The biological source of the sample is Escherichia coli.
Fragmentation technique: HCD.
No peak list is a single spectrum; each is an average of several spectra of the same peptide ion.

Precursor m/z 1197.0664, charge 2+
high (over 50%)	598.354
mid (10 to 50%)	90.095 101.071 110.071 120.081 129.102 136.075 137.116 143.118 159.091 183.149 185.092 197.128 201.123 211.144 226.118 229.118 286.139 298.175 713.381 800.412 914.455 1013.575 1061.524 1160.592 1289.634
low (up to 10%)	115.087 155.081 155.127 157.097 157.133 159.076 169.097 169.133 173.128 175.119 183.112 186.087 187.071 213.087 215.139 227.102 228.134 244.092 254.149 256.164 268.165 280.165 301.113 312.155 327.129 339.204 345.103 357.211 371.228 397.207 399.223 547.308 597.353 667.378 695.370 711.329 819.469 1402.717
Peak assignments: immonium F = 120.081; immonium W = 159.091; y1 = 175.119; a2 = 201.123; b2 = 229.118; internal N[Deamidated]GA = 244.092; b3 = 286.139; internal ALTA = 357.211; a4 = 371.228; b4 = 399.223
Hits: {"DLGIADN[Deamidated]DWIEVFNSN[Deamidated]GALTAR": 0.30, "DLGIADNDWIEVFN[Deamidated]SN[Deamidated]GALTAR": 0.15, "DLGIADN[Deamidated]DWIEVFN[Deamidated]SNGALTAR": 0.10, "anything else": 0.45}
The peaks do not settle the modification site.